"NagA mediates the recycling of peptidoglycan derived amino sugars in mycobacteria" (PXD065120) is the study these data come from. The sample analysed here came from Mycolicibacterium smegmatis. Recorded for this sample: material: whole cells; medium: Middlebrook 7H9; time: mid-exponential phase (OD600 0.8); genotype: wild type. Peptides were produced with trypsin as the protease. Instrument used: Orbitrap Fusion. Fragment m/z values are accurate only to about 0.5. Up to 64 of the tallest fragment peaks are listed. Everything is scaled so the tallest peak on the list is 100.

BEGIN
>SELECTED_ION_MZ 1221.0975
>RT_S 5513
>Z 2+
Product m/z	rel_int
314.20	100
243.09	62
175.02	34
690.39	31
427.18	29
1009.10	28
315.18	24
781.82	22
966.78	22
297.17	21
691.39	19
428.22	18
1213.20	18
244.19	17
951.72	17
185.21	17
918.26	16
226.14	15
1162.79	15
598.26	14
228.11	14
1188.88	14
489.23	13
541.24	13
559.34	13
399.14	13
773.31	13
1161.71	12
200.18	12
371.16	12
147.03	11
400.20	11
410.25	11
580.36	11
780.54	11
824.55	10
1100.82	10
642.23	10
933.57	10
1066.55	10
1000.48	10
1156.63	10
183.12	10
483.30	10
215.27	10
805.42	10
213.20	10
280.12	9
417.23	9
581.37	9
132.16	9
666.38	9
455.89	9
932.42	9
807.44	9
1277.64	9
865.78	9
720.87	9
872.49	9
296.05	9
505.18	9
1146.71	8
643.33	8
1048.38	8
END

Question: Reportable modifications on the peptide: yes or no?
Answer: No modifications to list.

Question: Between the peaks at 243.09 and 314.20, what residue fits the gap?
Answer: The residue mass of alanine (A) is 71.04, which matches the gap of 71.11.

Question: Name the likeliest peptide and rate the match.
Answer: NQAILGNIGHFDNEIDMAALER
Probability: 99%

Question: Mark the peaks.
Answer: 175.02 = y1 | 417.23 = y3 | 559.34 = y5 | 690.39 = y6 | 805.42 = y7 | 951.72 = y17(2+) | 243.09 = b2 | 314.20 = b3 | 427.18 = b4 | 824.55 = b8 | 226.14 = b2-NH3 | 296.05 = b3-H2O | 297.17 = b3-NH3 | 410.25 = b4-NH3 | 580.36 = b6-NH3 | 807.44 = b8-NH3 | 1000.48 = b10-H2O | 399.14 = a4 or y3-H2O